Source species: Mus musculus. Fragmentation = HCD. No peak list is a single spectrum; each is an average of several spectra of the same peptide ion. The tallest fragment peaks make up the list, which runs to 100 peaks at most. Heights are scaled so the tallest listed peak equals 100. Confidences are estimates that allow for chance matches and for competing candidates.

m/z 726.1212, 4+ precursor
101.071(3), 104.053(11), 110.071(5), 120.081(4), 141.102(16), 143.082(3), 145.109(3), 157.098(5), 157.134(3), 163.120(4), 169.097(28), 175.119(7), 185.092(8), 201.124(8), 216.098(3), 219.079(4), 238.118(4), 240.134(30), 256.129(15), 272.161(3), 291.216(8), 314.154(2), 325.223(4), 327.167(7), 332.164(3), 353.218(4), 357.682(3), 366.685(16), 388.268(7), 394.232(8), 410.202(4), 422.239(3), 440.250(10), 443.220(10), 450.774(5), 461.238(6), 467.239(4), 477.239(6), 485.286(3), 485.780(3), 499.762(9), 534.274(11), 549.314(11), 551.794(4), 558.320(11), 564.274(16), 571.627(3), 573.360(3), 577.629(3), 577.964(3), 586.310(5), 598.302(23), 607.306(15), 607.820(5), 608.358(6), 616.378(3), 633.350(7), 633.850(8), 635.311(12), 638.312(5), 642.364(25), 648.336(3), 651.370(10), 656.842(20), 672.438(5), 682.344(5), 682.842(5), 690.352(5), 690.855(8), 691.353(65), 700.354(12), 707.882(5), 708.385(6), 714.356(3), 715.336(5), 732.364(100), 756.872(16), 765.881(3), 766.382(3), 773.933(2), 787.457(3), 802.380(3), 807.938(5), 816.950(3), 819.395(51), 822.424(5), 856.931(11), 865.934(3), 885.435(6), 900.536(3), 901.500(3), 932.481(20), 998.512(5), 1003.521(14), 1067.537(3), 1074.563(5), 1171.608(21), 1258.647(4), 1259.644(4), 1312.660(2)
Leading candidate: [iTRAQ4plex]-K[iTRAQ4plex]SS[Phospho]VDLSQVSMLSPAALSPASSSQR
Confidence: 0.55
Not ruled out: [iTRAQ4plex]-K[iTRAQ4plex]S[Phospho]SVDLSQVSMLSPAALSPASSSQR, 0.45
The site of the modification is ambiguous.
Source protein: Transcription factor SPT20 homolog (Supt20h, Q7TT00)
Identified fragments under the best match:
101.071  imm. Q
104.053  imm. M
141.102  int(PA-CO)
143.082  int(AA)
145.109  intact tag
157.098  int(SP-CO)
169.097  int(PA)
175.119  y(1)
185.092  int(SP)
201.124  int(LS)
216.098  int(SQ)
219.079  int(SM)
238.118  int(SPA-H2O)
240.134  int(PAA)
256.129  int(SPA)
272.161  int(ALS)
314.154  int(SML-H2O)
327.167  b(3)-H2O^2
332.164  int(SML)
353.218  int(PAAL)
357.682  y(7)-H2O^2
366.685  y(7)^2
394.232  b(5)-H3PO4^2
410.202  y(8)^2
440.250  int(PAALS)
443.220  b(5)^2
450.774  b(6)-H3PO4^2
477.239  y(4)
499.762  b(6)^2
534.274  b(7)-H2O^2
558.320  b(8)-H3PO4^2
564.274  y(5)
573.360  b(3)-H3PO4
586.310  y(12)^2
598.302  b(8)-H2O^2
607.306  b(8)^2
635.311  y(6)
648.336  b(9)-NH3^2
651.370  b(10)-H3PO4^2
656.842  b(9)^2
672.438  b(4)-H3PO4
691.353  b(10)-H2O^2
700.354  b(10)^2
714.356  y(7)-H2O
715.336  y(7)-NH3
732.364  y(7)
756.872  b(11)-H2O^2
765.881  b(11)^2
766.382  b(11)^2 isotope
787.457  b(5)-H3PO4
802.380  y(8)-NH3
816.950  b(13)-H3PO4^2
819.395  y(8)
822.424  b(12)^2
856.931  b(13)-H2O^2
865.934  b(13)^2
885.435  b(5)
900.536  b(6)-H3PO4
932.481  y(9)
998.512  b(6)
1003.521  y(10)
1067.537  b(7)-H2O
1074.563  y(11)
1171.608  y(12)
1258.647  y(13)
1259.644  y(13) isotope
1312.660  b(9)